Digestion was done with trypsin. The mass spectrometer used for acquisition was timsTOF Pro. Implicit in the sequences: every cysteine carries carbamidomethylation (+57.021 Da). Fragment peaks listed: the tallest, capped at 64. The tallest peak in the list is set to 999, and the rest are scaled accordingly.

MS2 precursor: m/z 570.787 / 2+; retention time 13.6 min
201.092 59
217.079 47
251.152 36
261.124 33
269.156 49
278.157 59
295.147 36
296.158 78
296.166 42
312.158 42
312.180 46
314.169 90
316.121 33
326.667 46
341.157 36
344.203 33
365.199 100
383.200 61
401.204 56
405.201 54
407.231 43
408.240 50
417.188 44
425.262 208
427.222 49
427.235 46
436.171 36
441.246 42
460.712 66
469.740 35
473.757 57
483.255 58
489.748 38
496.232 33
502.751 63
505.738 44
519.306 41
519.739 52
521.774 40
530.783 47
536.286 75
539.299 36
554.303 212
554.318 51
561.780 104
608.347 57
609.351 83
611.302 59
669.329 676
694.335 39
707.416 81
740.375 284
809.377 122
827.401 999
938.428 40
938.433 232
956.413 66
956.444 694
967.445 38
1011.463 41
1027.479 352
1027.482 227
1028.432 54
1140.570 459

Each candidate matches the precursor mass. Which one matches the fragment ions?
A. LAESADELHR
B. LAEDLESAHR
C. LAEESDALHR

(A)

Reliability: 99%
Fragment matches:
251.152  int LH
295.147  y2-NH3
296.158  b3-H2O
312.180  y2
314.169  b3
383.200  b4-H2O
401.204  b4
405.201  y7-H2O++
408.240  y3-NH3
425.262  y3
505.738  y9-NH3++
536.286  y4-H2O
554.303  y4
561.780  p-H2O++
669.329  y5
740.375  y6
809.377  y7-H2O
827.401  y7
938.433  y8-H2O
956.444  y8
1027.479  y9
1140.570  p